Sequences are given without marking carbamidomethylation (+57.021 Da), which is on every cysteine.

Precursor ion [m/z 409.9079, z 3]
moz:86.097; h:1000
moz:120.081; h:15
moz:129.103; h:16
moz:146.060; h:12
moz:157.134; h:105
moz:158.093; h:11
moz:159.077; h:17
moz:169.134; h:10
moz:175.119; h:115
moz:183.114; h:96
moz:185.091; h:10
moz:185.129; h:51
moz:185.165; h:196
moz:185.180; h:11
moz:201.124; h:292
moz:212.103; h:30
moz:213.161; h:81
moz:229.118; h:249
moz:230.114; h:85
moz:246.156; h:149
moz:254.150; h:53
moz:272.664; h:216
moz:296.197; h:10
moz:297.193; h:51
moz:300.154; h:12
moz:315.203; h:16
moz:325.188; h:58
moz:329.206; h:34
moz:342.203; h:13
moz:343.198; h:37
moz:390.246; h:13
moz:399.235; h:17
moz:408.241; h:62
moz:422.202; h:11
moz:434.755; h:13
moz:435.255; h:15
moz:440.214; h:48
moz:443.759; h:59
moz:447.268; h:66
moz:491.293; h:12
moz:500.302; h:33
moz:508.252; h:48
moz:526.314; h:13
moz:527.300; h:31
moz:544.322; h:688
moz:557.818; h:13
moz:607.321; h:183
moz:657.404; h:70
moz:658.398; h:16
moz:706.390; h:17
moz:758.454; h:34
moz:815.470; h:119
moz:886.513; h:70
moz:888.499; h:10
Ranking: {"LDLAGTLPGSKR": 0.99}
Modifications: none
Chemical formula: C53H94N16O17
Protein: Proliferation marker protein Ki-67 (MKI67, P46013)
Position in protein: 1198-1209
Neutral mass: 1226.702 Da
Residues the ladder does not order: S10-K11
Fragment ions:
moz:86.097; h:1000; annotation:immonium L/I
moz:120.081; h:15; annotation:n/a
moz:129.103; h:16; annotation:n/a
moz:146.060; h:12; annotation:n/a
moz:157.134; h:105; annotation:int. LA-CO
moz:158.093; h:11; annotation:y(1)-NH3
moz:159.077; h:17; annotation:int. GT
moz:169.134; h:10; annotation:n/a
moz:175.119; h:115; annotation:y(1)
moz:183.114; h:96; annotation:n/a
moz:185.091; h:10; annotation:n/a
moz:185.129; h:51; annotation:int. LA
moz:185.165; h:196; annotation:n/a
moz:185.180; h:11; annotation:n/a
moz:201.124; h:292; annotation:a(2)
moz:212.103; h:30; annotation:int. AGT-H2O
moz:213.161; h:81; annotation:n/a
moz:229.118; h:249; annotation:b(2)
moz:230.114; h:85; annotation:int. AGT
moz:246.156; h:149; annotation:n/a
moz:254.150; h:53; annotation:n/a
moz:272.664; h:216; annotation:y(5)++
moz:296.197; h:10; annotation:n/a
moz:297.193; h:51; annotation:n/a
moz:300.154; h:12; annotation:int. DLA
moz:315.203; h:16; annotation:n/a
moz:325.188; h:58; annotation:n/a
moz:329.206; h:34; annotation:y(6)++
moz:342.203; h:13; annotation:b(3)
moz:343.198; h:37; annotation:int. LAGT
moz:390.246; h:13; annotation:y(3)
moz:399.235; h:17; annotation:y(8)-H2O++
moz:408.241; h:62; annotation:y(8)++
moz:422.202; h:11; annotation:n/a
moz:434.755; h:13; annotation:y(9)-H2O++
moz:435.255; h:15; annotation:n/a
moz:440.214; h:48; annotation:n/a
moz:443.759; h:59; annotation:y(9)++
moz:447.268; h:66; annotation:y(4)
moz:491.293; h:12; annotation:y(10)-H2O++
moz:500.302; h:33; annotation:y(10)++
moz:508.252; h:48; annotation:n/a
moz:526.314; h:13; annotation:y(5)-H2O
moz:527.300; h:31; annotation:b(11)++
moz:544.322; h:688; annotation:y(5)
moz:557.818; h:13; annotation:y(11)++
moz:607.321; h:183; annotation:n/a
moz:657.404; h:70; annotation:y(6)
moz:658.398; h:16; annotation:n/a
moz:706.390; h:17; annotation:n/a
moz:758.454; h:34; annotation:y(7)
moz:815.470; h:119; annotation:y(8)
moz:886.513; h:70; annotation:y(9)
moz:888.499; h:10; annotation:n/a

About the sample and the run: The biological material was derived from Homo sapiens. The sample: treatment: SP1 motif DNA; method: label-free; reduction/alkylation: DTT and iodoacetamide. The digesting enzyme was trypsin. How were the ions fragmented? By HCD.